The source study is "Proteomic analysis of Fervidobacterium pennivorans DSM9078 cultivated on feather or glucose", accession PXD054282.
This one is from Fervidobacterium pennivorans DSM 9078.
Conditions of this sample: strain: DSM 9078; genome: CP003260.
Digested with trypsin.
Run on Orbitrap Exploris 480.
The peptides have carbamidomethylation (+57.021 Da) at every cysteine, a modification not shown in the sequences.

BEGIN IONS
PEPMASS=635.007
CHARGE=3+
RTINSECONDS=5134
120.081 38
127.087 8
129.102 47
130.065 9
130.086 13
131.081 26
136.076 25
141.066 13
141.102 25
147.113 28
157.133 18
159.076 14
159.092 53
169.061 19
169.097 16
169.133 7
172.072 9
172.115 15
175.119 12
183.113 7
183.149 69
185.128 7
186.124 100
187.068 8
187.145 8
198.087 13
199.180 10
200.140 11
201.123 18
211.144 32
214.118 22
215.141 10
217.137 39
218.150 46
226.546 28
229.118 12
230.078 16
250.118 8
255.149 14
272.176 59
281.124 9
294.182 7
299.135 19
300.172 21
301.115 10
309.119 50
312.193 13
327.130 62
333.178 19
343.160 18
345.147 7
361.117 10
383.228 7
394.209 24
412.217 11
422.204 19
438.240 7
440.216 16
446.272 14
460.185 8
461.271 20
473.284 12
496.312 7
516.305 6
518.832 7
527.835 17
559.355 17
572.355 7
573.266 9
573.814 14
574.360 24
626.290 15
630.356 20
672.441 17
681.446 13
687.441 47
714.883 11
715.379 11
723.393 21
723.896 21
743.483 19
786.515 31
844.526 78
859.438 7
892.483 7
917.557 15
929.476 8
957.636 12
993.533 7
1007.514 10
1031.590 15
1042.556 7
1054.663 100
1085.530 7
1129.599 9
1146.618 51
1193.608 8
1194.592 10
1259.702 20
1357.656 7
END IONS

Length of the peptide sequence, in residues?
The peptide is 17 residues long.

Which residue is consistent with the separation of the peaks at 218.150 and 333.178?
The difference is 115.028, which corresponds to aspartate (D), residue mass 115.027.

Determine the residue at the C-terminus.
Lysine, i.e. K.

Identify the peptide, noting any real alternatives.
EGGTLWIDNMVILKDAK (prob. 99%)

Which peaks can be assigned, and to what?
[(147.113, "y1"), (218.150, "y2"), (333.178, "y3"), (461.271, "y4"), (574.360, "y5"), (687.441, "y6"), (786.515, "y7"), (917.557, "y8"), (1031.590, "y9"), (516.305, "y9^2"), (1146.618, "y10"), (573.814, "y10^2"), (1259.702, "y11"), (630.356, "y11^2"), (723.393, "y12^2"), (187.068, "b2"), (345.147, "b4"), (129.102, "y1-H2O"), (130.086, "y1-NH3"), (200.140, "y2-H2O"), (201.123, "y2-NH3"), (1129.599, "y10-NH3"), (714.883, "y12-NH3^2"), (169.061, "b2-H2O"), (327.130, "b4-H2O"), (440.216, "b5-H2O"), (626.290, "b6-H2O"), (159.076, "a2"), (343.160, "internal IDN"), (361.117, "internal DNM"), (460.185, "internal DNMV"), (159.092, "Imm-W"), (715.379, "y12-NH3^2 M+1"), (723.896, "y12^2 M+1")]
Probably co-isolated: NVPITALILASR [z=2] - y1 175.119, b2 214.118, y4 446.272, y5 559.355, y6 672.441, y7 743.483, y8 844.526, y10 1054.663